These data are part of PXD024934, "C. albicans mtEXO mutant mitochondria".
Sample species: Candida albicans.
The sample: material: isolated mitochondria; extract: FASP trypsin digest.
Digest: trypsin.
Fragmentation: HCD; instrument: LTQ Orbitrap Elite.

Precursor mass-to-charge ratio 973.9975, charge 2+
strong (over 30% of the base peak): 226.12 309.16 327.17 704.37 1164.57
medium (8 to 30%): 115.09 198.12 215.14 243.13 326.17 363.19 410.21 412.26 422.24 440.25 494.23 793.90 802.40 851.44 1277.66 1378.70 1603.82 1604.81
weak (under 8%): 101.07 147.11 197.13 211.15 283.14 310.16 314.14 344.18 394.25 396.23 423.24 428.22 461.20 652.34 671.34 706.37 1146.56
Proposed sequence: ELTPQTLPTDFPLMSEK
Confidence in the match: 0.99
Next best: none in contention
Mods: none | Calculated monoisotopic mass: 1945.9707 Da | Matched intensity: 82% | Cleavages seen: 10 of 16 | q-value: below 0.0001 | Taxon: Candida albicans | Measured neutral mass: 1945.980 Da | Order taken from the database: E1-L2, P4-Q5, P8-D10, P12-L13, S15-E16
Annotation: Imm-Q (101.07), y(1) (147.11), int(PQ-CO) (198.12), int(LP) (211.15), a(2) (215.14), int(PQ) (226.12), b(2) (243.13), int(TPQ-H2O) (309.16), int(PTD) (314.14), b(3)-H2O (326.17), int(TPQ) (327.17), b(3) (344.18), y(3) (363.19), int(TPQT) (428.22), int(LTPQ) (440.25), int(PTDF) (461.20), y(4) (494.23), b(6)-H2O (652.34), int(PTDFPL) (671.34), y(6) (704.37), y(14)-NH3 2+ (793.90), y(7) (851.44), y(10)-H2O (1146.56), y(10) (1164.57), y(11) (1277.66), y(12) (1378.70), y(14) (1603.82)